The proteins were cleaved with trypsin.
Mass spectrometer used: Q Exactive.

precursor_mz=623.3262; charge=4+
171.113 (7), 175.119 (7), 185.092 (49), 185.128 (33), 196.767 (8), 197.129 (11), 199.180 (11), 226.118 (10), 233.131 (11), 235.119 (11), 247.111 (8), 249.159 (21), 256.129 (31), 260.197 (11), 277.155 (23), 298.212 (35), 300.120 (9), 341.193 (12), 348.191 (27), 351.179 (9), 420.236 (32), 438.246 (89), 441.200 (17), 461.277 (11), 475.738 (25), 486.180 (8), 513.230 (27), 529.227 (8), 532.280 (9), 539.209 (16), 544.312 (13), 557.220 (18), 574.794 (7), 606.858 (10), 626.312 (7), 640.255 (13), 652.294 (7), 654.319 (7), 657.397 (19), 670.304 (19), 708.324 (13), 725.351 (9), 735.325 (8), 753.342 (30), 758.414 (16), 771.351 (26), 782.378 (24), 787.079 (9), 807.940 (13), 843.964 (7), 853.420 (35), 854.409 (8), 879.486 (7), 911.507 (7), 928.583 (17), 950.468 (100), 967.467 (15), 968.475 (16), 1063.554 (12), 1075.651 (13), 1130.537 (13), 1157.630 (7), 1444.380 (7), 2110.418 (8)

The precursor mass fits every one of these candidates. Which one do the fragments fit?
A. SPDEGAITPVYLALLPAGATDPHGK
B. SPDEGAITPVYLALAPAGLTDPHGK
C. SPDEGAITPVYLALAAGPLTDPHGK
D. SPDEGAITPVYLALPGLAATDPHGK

SPDEGAITPVYLALLPAGATDPHGK, choice A.

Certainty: confident
Fragment matches: b2 = 185.092 | int(AI) = 185.128 | int(PV) = 197.129 | int(PAG) = 226.118 | int(PH) = 235.119 | int(YL-CO) = 249.159 | int(YL) = 277.155 | int(LAL) = 298.212 | b3 = 300.120 | y3 = 341.193 | int(YLA) = 348.191 | y4-H2O = 420.236 | y4 = 438.246 | int(YLAL) = 461.277 | y10^2 = 475.738 | b5 = 486.180 | int(PAGATD) = 513.230 | a6 = 529.227 | y11^2 = 532.280 | b6-H2O = 539.209 | int(PVYLA) = 544.312 | b6 = 557.220 | b7-H2O = 652.294 | y6 = 654.319 | int(PVYLAL) = 657.397 | b7 = 670.304 | y7-NH3 = 708.324 | y7 = 725.351 | b8-H2O = 753.342 | b8 = 771.351 | y8 = 782.378 | y9 = 853.420 | y10 = 950.468 | b10 = 967.467 | b10 M+1 = 968.475 | y11 = 1063.554 | b11 = 1130.537